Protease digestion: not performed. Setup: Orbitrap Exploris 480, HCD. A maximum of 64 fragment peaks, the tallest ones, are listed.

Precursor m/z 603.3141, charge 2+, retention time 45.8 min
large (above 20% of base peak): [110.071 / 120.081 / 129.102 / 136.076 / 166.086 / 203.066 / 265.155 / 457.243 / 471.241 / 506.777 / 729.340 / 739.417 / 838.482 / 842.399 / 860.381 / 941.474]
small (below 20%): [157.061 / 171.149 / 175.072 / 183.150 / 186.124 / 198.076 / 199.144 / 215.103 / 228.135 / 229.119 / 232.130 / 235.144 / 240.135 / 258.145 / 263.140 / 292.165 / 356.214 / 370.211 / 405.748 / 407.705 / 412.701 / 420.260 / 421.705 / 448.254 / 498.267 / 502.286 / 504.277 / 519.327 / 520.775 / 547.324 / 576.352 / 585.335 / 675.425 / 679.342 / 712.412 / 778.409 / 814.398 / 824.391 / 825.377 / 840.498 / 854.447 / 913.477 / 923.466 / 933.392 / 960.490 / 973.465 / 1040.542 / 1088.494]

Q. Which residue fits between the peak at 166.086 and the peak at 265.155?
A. They sit 99.069 apart, and that matches valine (V) (residue mass 99.068).

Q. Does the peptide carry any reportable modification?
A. No, none.

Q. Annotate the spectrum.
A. 166.086 y1; 265.155 y2; 840.498 y7; 502.286 y8++; 203.066 b2; 679.342 b6; 842.399 b7; 421.705 b7++; 941.474 b8; 471.241 b8++; 1040.542 b9; 520.775 b9++; 824.391 b7-H2O; 825.377 b7-NH3; 412.701 b7-H2O++; 923.466 b8-H2O; 175.072 a2; 913.477 a8; 171.149 internal VV-CO; 186.124 internal KG; 199.144 internal VV; 235.144 internal YV-CO; 263.140 internal YV; 292.165 internal YK; 448.254 internal GKYV; 120.081 imm F; 136.076 imm Y

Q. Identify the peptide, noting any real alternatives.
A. SDYKGKYVVF
Conf.: near certain

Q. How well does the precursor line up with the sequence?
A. Referenced to the computed m/z of 603.3137, the error is +0.7 ppm.

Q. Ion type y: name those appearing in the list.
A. y1, y2, y7 and y8.